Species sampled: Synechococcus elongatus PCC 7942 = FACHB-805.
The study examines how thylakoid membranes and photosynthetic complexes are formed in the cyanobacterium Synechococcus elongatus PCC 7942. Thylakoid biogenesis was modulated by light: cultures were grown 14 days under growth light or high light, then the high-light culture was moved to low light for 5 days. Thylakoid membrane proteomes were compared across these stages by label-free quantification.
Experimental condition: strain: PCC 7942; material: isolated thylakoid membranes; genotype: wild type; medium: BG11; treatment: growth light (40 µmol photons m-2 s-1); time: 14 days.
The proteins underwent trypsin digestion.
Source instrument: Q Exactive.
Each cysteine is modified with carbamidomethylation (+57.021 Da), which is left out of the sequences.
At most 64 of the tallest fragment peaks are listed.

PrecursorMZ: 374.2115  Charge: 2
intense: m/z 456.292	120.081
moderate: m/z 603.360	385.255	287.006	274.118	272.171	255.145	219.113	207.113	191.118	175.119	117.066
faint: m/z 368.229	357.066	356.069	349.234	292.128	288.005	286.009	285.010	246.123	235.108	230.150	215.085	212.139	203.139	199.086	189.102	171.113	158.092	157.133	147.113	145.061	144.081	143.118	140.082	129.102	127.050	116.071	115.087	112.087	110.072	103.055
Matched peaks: 120.081 is F immonium, 456.292 is y4, 385.255 is y3, 272.171 is y2, 255.145 is y2-NH3, 175.119 is y1, 603.360 is y5, 117.066 is a2, 191.118 is FA-CO internal, 207.113 is SF-CO internal, 219.113 is FA internal, 274.118 is b3-H2O, 145.061 is b2, 158.092 is y1-NH3, 127.050 is b2-H2O, 368.229 is y3-NH3, 235.108 is SF internal, 292.128 is b3, 112.087 is R-NH3 immonium
Possible peptides:
1. GSFALPR - confident, 99%
Chemical formula: C34H54N10O9; Theoretical neutral mass: 746.4075 Da; Cleavages seen: 5 of 6; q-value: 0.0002; Order not fixed by the main ion series: G1-S2